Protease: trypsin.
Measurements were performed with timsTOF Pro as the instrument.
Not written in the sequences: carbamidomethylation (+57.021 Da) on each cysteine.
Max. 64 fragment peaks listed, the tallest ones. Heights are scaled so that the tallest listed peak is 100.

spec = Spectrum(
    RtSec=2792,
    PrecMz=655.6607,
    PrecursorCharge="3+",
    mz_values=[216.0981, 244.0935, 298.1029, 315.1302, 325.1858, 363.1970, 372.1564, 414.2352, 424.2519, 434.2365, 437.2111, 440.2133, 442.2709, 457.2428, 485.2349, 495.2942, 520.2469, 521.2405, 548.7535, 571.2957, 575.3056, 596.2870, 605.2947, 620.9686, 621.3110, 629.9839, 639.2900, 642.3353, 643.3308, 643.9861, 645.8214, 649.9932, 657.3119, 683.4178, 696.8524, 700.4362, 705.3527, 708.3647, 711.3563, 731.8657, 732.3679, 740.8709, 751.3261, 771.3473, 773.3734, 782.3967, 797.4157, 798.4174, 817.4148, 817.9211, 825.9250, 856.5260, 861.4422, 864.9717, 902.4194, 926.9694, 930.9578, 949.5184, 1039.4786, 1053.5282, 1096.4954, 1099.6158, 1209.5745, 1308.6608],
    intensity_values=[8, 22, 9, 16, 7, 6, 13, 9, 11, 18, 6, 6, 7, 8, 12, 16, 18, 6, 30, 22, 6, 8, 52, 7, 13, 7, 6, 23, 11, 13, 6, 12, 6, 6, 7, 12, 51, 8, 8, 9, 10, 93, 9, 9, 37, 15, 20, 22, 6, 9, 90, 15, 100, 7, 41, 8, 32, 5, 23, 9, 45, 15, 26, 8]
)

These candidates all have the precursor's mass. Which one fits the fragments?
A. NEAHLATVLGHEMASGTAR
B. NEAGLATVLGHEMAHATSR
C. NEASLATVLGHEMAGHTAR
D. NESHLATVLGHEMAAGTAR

Option B.

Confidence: 99%
Fragment assignments: y3 (363.1970), y4 (434.2365), y5 (571.2957), y6 (642.3353), y7 (773.3734), y8 (902.4194), y9 (1039.4786), y9²⁺ (520.2469), y10 (1096.4954), y10²⁺ (548.7535), y11 (1209.5745), y11²⁺ (605.2947), y12 (1308.6608), y13²⁺ (705.3527), y14²⁺ (740.8709), y15²⁺ (797.4157), y16²⁺ (825.9250), y17²⁺ (861.4422), b2 (244.0935), b3 (315.1302), b4 (372.1564), b5 (485.2349), b7 (657.3119), y11-H2O²⁺ (596.2870), y12-H2O²⁺ (645.8214), y14-H2O²⁺ (731.8657), y14-NH3²⁺ (732.3679), y16-NH3²⁺ (817.4148), b3-NH3 (298.1029), a2 (216.0981), a5 (457.2428), parent-NH3³⁺ (649.9932), y16-NH3²⁺+i (817.9211)